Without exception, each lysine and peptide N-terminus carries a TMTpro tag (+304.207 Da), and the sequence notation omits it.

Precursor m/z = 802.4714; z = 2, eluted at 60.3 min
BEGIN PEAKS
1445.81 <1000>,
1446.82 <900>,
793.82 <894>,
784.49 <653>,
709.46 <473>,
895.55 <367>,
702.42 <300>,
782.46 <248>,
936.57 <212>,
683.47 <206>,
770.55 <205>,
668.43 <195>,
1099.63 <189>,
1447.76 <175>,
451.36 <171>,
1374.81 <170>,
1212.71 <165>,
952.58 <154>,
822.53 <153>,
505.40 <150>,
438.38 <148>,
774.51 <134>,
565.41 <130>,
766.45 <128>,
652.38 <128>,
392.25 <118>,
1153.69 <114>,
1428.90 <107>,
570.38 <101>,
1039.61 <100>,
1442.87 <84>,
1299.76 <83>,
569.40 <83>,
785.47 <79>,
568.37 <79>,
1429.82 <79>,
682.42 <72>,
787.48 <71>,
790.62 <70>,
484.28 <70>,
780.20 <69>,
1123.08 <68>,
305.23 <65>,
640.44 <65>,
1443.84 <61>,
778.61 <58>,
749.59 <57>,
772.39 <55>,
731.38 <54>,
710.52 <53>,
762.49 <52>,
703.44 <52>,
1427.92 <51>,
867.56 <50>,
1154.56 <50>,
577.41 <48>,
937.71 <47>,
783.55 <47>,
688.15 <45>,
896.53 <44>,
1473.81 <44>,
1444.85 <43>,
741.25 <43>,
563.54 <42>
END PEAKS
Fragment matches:
* 392.25 = b1
* 451.36 = y1
* 505.40 = b2
* 565.41 = y2
* 640.44 = a3
* 652.38 = y3
* 668.43 = b3
* 709.46 = y4
* 710.52 = y4 iso1
* 782.46 = b4
* 783.55 = b4 iso1
* 793.82 = precursor-H2O++
* 822.53 = y5
* 867.56 = a5
* 895.55 = b5
* 896.53 = b5 iso1
* 936.57 = y6
* 937.71 = y6 iso1
* 952.58 = b6
* 1039.61 = b7
* 1099.63 = y7
* 1153.69 = b8
* 1154.56 = b8 iso1
* 1212.71 = y8
Best candidate: SLYNLGSNK [0.99]
Modified residues: only the fixed ones
Theoretical neutral mass: 1602.9227 Da
Matched intensity: 42%
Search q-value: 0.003
Measured neutral mass: 1602.928 Da
Residues the ladder does not order: none

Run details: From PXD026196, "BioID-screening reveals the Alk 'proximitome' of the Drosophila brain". organism=Drosophila melanogaster. The study maps proteins in proximity to the receptor tyrosine kinase Alk in the Drosophila larval brain by in vivo proximity labelling with BirA*, TurboID and miniTurbo fused to endogenous Alk via CRISPR/Cas9 knock-in. Biotinylated proteins were enriched on streptavidin and quantified by multiplexed TMTpro LC-MS/MS against control brains. The sample: material: larval brain; extract: streptavidin pull-down of biotinylated proteins. The digestion used trypsin. Instrument: Orbitrap Fusion Lumos; fragmentation: CID. Fragment m/z values are accurate only to about 0.5.